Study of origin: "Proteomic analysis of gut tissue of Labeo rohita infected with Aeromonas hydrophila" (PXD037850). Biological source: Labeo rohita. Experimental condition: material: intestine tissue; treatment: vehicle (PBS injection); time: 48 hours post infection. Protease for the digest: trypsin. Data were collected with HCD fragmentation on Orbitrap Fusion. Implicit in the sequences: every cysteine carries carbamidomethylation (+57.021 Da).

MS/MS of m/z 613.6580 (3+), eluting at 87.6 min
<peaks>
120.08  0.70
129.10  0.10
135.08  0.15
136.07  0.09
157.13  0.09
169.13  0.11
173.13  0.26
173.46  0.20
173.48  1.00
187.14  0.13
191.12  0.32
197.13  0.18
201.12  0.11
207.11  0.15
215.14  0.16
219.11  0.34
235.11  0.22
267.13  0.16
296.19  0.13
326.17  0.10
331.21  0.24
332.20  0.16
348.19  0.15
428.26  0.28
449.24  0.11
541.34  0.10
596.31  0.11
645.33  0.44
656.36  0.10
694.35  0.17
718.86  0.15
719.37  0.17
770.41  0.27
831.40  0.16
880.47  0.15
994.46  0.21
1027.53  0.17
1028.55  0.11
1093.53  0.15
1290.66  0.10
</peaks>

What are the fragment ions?
331.21 y(3) +GVR; 694.35 y(6) +TFN(deam); 831.40 y(7) +H; 994.46 y(8) +Y; 1093.53 y(9) +V; 645.33 y(11)(2+) +PV; 718.86 y(12)(2+) +F; 219.11 b(2) +FA; 332.20 b(3) +L; 191.12 a(2); 296.19 internal-PVV; 120.08 imm(F); 136.07 imm(Y); 719.37 y(12)(2+)+i

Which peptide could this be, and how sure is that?
FALAFPVVYHTFN(deam)GVR - strong, 95%